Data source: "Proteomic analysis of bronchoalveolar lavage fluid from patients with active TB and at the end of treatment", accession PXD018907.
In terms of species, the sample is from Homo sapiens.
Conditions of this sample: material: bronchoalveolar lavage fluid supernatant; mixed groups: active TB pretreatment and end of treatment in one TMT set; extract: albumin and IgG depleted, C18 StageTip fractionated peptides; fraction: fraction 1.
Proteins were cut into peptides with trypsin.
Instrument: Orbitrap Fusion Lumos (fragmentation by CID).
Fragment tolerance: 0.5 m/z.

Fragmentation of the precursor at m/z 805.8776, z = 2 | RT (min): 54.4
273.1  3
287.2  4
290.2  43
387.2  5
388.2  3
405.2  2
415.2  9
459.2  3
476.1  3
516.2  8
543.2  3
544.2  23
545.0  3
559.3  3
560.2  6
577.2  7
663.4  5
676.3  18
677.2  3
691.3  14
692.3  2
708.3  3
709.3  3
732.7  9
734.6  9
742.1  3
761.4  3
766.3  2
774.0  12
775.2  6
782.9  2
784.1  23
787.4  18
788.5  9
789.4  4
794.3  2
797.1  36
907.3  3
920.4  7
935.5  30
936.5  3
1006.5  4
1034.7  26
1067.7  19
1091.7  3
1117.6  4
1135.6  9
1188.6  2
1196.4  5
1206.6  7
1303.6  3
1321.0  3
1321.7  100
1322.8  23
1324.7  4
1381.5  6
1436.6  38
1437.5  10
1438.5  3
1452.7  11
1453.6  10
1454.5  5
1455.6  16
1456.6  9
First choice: [TMT6plex]-GQEFDEVTADDR (99%)
Mods: a TMT 6/10/11-plex tag on the N-terminus
Explained intensity: 72%
Protein match: Fatty acid-binding protein, adipocyte (FABP4, P15090)
Residues the ladder does not order: D5-E6
Interpreted peaks: 273.1 is y2-NH3 | 287.2 is b1 | 290.2 is y2 | 405.2 is y3 | 415.2 is b2 | 459.2 is y4-NH3 | 476.1 is y4 | 516.2 is a3 | 544.2 is b3 | 559.3 is y5-H2O | 560.2 is y5-NH3 | 577.2 is y5 | 663.4 is a4 | 676.3 is y6 | 677.2 is y6 M+1 | 691.3 is b4 | 692.3 is b4 M+1 | 787.4 is y7-H2O | 797.1 is p-H2O^2 | 920.4 is y8 | 935.5 is b6 | 936.5 is b6 M+1 | 1006.5 is a7 | 1034.7 is b7 | 1117.6 is b8-H2O | 1135.6 is b8 | 1188.6 is b9-H2O | 1196.4 is y10 | 1206.6 is b9 | 1303.6 is b10-H2O | 1321.7 is b10 | 1322.8 is b10 M+1 | 1324.7 is y11 | 1436.6 is b11 | 1437.5 is b11 M+1